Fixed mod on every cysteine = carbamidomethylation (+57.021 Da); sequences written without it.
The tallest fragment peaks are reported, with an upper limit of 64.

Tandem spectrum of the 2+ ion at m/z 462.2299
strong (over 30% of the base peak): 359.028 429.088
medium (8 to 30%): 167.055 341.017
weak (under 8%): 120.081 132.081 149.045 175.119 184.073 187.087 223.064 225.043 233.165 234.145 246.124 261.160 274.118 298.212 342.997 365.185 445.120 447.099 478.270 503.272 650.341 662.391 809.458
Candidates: {"SWFAAWR": "probable"}
PTMs: none; Theoretical neutral mass: 922.4450 Da; Precursor mass error: +0.3 ppm; Explained intensity: 11%; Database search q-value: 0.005; Residues whose order the peaks leave open: S1-W2, A4-W6
Ion assignments:
120.081 immonium F
175.119 y1
246.124 a2
274.118 b2
503.272 y4
650.341 y5
Probably co-isolated: LFALLMSK (2+), giving y2 234.145, b2 261.160, y3 365.185, y4 478.270, y6 662.391, y7 809.458

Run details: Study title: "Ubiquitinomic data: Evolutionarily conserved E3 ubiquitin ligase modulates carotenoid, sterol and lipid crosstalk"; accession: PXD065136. Species: Phaffia rhodozyma. The sample: strain: CBS 6938; genotype: wild type; material: cells; time: 12 h culture; extract: K-ε-GG ubiquitin remnant peptide enrichment. Enzymatic digestion was performed using trypsin. Acquisition: HCD on Q Exactive HF-X.